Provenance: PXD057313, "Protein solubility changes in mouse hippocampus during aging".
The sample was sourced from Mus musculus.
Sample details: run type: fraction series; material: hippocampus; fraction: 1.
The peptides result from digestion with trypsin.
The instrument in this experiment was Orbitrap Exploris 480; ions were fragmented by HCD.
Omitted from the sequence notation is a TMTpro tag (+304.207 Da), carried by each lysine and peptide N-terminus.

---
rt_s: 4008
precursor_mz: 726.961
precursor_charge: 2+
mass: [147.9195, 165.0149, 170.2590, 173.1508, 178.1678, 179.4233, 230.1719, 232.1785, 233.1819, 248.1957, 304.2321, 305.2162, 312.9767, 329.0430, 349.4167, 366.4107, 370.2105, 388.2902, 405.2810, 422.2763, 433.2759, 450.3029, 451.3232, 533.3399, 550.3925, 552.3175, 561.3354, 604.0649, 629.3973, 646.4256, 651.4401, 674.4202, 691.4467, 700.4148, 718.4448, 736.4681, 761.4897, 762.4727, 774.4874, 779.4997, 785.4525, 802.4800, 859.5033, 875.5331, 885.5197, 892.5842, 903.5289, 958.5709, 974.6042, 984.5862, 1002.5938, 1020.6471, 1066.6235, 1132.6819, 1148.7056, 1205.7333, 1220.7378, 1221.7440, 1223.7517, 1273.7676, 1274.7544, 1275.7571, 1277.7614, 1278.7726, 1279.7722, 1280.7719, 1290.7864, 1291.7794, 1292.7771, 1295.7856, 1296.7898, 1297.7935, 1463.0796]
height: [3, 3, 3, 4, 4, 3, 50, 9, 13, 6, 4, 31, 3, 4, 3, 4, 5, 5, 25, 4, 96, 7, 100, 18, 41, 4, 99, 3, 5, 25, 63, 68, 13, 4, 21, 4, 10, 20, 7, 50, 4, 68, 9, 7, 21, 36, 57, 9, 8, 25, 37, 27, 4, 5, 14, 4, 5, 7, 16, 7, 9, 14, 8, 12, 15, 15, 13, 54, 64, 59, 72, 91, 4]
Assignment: QQLQTVK (99%)
Modified residues: only the fixed ones; Elemental formula: C52[13C]14H115N13[15N]4O18; Calculated mass: 1451.8957 Da; Matched intensity: 59%; Bonds covered: 6 of 6; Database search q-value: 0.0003; Protein: Calcium-dependent secretion activator 1 (Cadps, Q80TJ1); Residues whose order the peaks leave open: none
Labelled peaks:
m/z 305.2162: intact tag
m/z 370.2105: QLQ internal
m/z 405.2810: a1
m/z 433.2759: b1
m/z 451.3232: y1
m/z 533.3399: a2
m/z 550.3925: y2
m/z 561.3354: b2
m/z 646.4256: a3
m/z 651.4401: y3
m/z 674.4202: b3
m/z 718.4448: precursor-NH3++
m/z 761.4897: y4-H2O
m/z 762.4727: y4-NH3
m/z 774.4874: a4
m/z 779.4997: y4
m/z 785.4525: b4-NH3
m/z 802.4800: b4
m/z 875.5331: a5
m/z 885.5197: b5-H2O
m/z 892.5842: y5
m/z 903.5289: b5
m/z 974.6042: a6
m/z 984.5862: b6-H2O
m/z 1002.5938: b6
m/z 1020.6471: y6